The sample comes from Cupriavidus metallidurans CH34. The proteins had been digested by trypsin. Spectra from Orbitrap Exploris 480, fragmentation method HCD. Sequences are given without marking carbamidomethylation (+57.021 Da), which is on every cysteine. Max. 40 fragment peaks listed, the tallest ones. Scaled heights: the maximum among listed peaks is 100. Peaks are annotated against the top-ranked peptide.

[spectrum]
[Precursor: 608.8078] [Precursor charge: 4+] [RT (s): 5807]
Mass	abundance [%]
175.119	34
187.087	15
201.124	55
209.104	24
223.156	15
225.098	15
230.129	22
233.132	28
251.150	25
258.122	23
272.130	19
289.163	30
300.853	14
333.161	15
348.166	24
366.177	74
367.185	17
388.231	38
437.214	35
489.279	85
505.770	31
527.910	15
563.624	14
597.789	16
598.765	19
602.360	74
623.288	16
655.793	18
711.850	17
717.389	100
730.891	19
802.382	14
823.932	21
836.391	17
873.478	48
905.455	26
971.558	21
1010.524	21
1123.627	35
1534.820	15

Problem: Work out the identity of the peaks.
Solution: {"717.389": "y6", "489.279": "y4", "366.177": "b3", "602.360": "y5", "201.124": "a2", "873.478": "y8", "388.231": "y3", "437.214": "b4", "1123.627": "y10", "175.119": "y1", "505.770": "y9++", "289.163": "y2", "905.455": "y16++", "251.150": "int LH", "209.104": "int HA", "348.166": "b3-H2O", "258.122": "int AW", "230.129": "int AW-CO", "1010.524": "y9", "823.932": "y15++", "598.765": "b10++", "730.891": "y13++", "272.130": "y2-NH3", "711.850": "b12++", "623.288": "b5", "223.156": "int LH-CO", "225.098": "int SH"}

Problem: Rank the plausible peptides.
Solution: {"DLHAWYGESHILHGVDLTVNR": "99%"}

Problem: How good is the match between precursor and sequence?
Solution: Since the calculated m/z is 608.8081, the error works out to -0.5 ppm.